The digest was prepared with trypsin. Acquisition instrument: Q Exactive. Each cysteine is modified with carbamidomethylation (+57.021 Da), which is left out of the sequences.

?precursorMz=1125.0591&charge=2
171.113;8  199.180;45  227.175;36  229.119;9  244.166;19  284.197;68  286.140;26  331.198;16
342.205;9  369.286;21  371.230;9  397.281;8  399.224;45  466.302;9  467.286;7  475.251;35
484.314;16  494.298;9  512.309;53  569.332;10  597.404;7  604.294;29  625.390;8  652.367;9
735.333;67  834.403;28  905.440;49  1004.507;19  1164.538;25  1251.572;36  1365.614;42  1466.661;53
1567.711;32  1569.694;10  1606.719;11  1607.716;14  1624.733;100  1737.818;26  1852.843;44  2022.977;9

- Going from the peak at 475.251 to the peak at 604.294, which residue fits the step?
  That is a gap of 129.043, so it matches glutamate (E) (residue mass 129.043).

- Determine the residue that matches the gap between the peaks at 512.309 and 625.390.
  Here the gap is 113.081, a match for leucine or isoleucine (L/I) with its residue mass of 113.084.

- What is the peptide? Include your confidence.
  IIGIDLGTTNSCVAVMEGSSPK
Assignment confidence: 99%
Could also be: none close

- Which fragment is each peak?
  y2	244.166
y3	331.198
y5	475.251
y6	604.294
y7	735.333
y8	834.403
y9	905.440
y10	1004.507
y11	1164.538
y12	1251.572
y13	1365.614
y14	1466.661
y15	1567.711
y16	1624.733
y17	1737.818
y18	1852.843
b2	227.175
b3	284.197
b4	397.281
b5	512.309
b6	625.390
y16-H2O	1606.719
y16-NH3	1607.716
b5-H2O	494.298
a2	199.180
a4	369.286
a5	484.314
int. IG	171.113
int. ID	229.119
int. GID	286.140
int. IDL	342.205
int. IGID	399.224